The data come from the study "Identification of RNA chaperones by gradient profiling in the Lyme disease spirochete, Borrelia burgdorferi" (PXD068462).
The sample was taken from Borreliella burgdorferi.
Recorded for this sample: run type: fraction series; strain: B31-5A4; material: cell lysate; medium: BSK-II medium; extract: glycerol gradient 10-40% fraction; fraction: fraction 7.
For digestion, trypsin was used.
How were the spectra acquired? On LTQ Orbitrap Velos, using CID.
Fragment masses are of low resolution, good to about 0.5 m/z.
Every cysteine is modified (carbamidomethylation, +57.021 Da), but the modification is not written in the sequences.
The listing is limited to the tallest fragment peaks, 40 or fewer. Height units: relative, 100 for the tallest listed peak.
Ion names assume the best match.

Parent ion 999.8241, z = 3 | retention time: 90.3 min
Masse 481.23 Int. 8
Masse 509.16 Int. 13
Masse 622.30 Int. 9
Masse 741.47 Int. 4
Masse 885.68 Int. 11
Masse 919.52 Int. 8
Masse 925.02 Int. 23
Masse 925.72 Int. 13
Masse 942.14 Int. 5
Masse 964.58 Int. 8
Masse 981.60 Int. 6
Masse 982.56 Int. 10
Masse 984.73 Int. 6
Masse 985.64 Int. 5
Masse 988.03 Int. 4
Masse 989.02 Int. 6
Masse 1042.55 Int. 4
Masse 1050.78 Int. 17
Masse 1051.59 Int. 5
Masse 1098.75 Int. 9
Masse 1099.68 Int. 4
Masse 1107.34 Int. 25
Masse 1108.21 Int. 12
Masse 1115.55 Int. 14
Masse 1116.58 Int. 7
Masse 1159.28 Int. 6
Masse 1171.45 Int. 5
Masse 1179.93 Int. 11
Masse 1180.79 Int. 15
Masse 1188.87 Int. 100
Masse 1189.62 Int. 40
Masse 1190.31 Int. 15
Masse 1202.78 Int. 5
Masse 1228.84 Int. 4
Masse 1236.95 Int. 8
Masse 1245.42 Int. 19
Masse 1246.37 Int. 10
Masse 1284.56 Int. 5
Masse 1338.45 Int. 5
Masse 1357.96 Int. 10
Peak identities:
- 741.47: y6
- 1115.55: y9 +LNF
- 1050.78: y17++
- 1107.34: y18++ +L
- 1188.87: y19++ +Y
- 1245.42: y20++ +I
- 1338.45: y21++ +W
- 925.02: y22+++ +P
- 509.16: b4
- 622.30: b5 +I
- 885.68: b14++
- 942.14: b15++ +I
- 481.23: a4
- 1116.58: y9 iso1
Candidate peptides:
1. [Gln->pyro-Glu]-QNPWIYLNEEEKNQILNFSESYKK 90%
Elemental formula: C137H201N33O43; Precursor mass error: -1.7 ppm; Intensity explained: 53%; Precursor neutral mass: 2996.450 Da; Order taken from the database: Q1-N2, N8-Q14, L16-F18, S19-K24